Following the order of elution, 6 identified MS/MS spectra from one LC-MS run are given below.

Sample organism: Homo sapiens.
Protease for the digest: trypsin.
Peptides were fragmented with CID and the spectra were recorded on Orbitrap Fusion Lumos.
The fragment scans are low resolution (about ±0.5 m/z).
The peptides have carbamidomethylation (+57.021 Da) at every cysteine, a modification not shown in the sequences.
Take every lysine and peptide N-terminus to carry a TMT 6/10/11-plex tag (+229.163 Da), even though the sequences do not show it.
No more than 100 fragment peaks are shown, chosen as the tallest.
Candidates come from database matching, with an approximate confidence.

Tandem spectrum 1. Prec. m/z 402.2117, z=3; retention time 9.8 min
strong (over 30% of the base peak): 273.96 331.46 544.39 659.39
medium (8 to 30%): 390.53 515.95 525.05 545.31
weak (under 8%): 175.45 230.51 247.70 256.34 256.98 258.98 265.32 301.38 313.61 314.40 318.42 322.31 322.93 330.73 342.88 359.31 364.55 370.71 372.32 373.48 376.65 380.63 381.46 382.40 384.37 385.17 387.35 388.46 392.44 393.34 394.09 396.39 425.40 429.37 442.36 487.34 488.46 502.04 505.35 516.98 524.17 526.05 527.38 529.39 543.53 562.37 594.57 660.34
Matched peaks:
273.96,y4^2
301.38,b1 +A
429.37,b2 +Q
544.39,b3 +D
659.39,b4 +D
515.95,b7^2 +SQR
442.36,y3-17
331.46,y2 or y5^2
545.31,b3 13C
660.34,b4 13C
Best match: AQDDSQRR (0.99)
Modifications: only the fixed ones
Theoretical neutral mass: 1203.6159 Da
Precursor error: -2.2 ppm
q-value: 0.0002
Taxon: Homo sapiens

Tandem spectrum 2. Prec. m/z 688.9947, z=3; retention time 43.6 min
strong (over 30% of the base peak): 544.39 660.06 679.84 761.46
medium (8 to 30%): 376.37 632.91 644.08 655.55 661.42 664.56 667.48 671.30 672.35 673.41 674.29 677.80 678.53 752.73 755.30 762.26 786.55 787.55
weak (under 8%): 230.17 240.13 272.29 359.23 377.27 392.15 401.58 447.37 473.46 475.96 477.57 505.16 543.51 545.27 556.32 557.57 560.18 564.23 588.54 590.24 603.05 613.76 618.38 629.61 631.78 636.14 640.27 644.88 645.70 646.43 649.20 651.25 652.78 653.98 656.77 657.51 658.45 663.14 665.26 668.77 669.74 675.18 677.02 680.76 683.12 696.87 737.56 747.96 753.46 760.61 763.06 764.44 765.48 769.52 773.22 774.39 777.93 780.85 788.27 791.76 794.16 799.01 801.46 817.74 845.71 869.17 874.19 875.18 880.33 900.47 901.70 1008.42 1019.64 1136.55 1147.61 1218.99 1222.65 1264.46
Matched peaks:
376.37,y1 +K
447.37,y2 +A
544.39,y3 +P
673.41,y4 +E
801.46,y5 +Q
1008.42,b6
1136.55,b7 +Q
1264.46,b8 +Q
632.91,b8^2
761.46,b10^2 +QE
655.55,y4-18
787.55,y11-18^2
752.73,b10-18^2 or b10-17^2
377.27,y1 13C
545.27,y3 13C
674.29,y4 13C
Best match: EDMCNEQQQEPAK (0.99)
Modifications: only the fixed ones
Theoretical neutral mass: 2063.9658 Da
Precursor error: -1.7 ppm
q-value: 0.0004
Taxon: Homo sapiens

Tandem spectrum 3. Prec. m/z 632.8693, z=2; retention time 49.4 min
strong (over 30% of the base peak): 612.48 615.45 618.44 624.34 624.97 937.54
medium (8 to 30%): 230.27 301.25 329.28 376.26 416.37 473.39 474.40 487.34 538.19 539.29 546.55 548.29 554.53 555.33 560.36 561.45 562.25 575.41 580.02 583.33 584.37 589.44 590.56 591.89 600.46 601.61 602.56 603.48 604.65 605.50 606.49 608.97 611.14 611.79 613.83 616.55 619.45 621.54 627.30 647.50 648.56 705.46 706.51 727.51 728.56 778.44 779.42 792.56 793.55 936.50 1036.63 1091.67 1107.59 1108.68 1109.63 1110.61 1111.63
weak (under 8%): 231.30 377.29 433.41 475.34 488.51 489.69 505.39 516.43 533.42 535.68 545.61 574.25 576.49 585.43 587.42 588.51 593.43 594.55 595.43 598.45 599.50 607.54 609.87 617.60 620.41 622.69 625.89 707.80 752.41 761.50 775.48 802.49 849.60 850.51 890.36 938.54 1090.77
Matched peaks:
376.26,y1 +K
473.39,y2 +P
560.36,y3 +S
647.50,y4 +S
778.44,y5 +M
849.60,y6 +A
936.50,y7 +S
329.28,b1 +V
416.37,b2 +S
487.34,b3 +A
618.44,b4 +M
705.46,b5 +S
792.56,b6 +S
761.50,y5-17
600.46,b4-18
301.25,a1
624.34,precursor-18^2
377.29,y1 13C
619.45,b4 13C
Best match: VSAMSSPK (0.99)
Modifications: only the fixed ones
Theoretical neutral mass: 1263.7263 Da
Precursor error: -1.7 ppm
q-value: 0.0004
Taxon: Homo sapiens

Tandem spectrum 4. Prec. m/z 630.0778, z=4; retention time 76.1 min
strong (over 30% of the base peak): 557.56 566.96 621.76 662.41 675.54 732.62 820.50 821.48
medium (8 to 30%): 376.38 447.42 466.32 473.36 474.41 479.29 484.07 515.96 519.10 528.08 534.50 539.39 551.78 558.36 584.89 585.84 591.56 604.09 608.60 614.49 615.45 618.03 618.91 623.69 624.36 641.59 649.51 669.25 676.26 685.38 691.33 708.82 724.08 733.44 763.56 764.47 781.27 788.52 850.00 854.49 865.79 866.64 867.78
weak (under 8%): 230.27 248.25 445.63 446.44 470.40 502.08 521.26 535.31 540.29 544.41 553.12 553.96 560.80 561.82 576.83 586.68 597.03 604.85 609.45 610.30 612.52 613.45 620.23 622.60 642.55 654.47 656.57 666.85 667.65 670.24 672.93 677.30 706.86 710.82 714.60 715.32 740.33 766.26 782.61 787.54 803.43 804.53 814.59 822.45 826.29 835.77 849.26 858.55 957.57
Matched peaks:
376.38,y1 +K
447.42,y2 +A
534.50,y3 +S
649.51,y4 +D
763.56,y5 +N
820.50,y6 +G
957.57,y7 +H
528.08,y8^2 +P
584.89,y9^2 +N
814.59,y13^2
675.54,b9^2
732.62,b10^2 +N
781.27,b11^2 +P
566.96,b12^3 +H
662.41,b15^3 +GND
612.52,b3-18
535.31,y3 13C
764.47,y5 13C
821.48,y6 13C
Best match: RIMLFTNEDNPHGNDSAK (0.99)
Modifications: only the fixed ones
Theoretical neutral mass: 2516.2848 Da
Precursor error: -1.1 ppm
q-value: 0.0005
Taxon: Homo sapiens

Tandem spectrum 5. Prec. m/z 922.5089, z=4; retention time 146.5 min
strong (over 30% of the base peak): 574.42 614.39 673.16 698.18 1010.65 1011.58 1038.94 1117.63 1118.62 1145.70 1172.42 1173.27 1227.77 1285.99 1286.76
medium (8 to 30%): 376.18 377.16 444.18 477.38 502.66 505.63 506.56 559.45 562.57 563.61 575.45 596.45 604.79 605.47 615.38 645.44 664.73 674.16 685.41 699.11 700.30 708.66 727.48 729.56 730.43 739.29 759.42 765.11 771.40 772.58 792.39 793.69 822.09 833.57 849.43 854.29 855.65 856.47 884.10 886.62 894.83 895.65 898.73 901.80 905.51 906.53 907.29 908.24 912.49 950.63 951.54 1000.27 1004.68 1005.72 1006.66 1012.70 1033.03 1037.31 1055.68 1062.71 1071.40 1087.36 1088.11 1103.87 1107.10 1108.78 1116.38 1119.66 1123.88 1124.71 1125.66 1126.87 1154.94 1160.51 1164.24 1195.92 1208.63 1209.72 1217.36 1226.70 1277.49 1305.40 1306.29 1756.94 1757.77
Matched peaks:
376.18,y1 +K
477.38,y2 +T
574.42,y3 +P
645.44,y4 +A
759.42,y5 +N
906.53,y6 +F
673.16,y11^2
729.56,y12^2 +L
765.11,y13^2 +A
1087.36,y20^2
1208.63,y23^2 +GSV
1285.99,y25^2 +PG
444.18,b2 +DV
792.39,b6
905.51,b7 +L
1004.68,b8 +V
1117.63,b9 +I
950.63,b18^2
1172.42,b23^2
575.45,y3 13C
1118.62,b9 13C
Best match: DVGFGSLVIPGGSVASNLATSALPAGNVFNAPTK (0.99)
Modifications: only the fixed ones
Theoretical neutral mass: 3686.0085 Da
Precursor error: -0.5 ppm
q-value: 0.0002
Taxon: Homo sapiens

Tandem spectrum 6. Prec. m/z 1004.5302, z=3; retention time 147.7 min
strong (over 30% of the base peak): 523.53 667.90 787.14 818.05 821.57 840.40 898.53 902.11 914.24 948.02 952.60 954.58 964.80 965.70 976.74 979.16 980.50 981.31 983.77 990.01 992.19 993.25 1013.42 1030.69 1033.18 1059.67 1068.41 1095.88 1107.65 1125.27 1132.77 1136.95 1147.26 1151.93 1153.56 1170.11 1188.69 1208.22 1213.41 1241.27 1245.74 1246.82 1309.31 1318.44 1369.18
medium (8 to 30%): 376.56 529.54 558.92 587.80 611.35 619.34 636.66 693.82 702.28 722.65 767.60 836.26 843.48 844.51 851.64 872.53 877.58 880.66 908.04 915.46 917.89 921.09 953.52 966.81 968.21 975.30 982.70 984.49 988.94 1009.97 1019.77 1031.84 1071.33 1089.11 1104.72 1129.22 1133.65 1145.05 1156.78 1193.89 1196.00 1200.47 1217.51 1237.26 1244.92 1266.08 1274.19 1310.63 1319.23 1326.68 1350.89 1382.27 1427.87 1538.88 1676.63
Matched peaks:
523.53,y2 +FK
636.66,y3 +I
821.57,y5 +NA
952.60,y6 +M
1326.68,y9 +ENM
1213.41,y18^2
722.65,b8^2
787.14,b9^2 +E
843.48,b10^2 +I
908.04,b11^2 +E
1030.69,b13^2 +NM
1095.88,b14^2 +M
1153.56,b15^2 +N
1188.69,b16^2 +A
619.34,y3-17
953.52,y6 13C
Best match: KELQENQDEIENMMNAIFK (0.99)
Modifications: only the fixed ones
Theoretical neutral mass: 3010.5712 Da
Precursor error: -0.8 ppm
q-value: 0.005
Taxon: Homo sapiens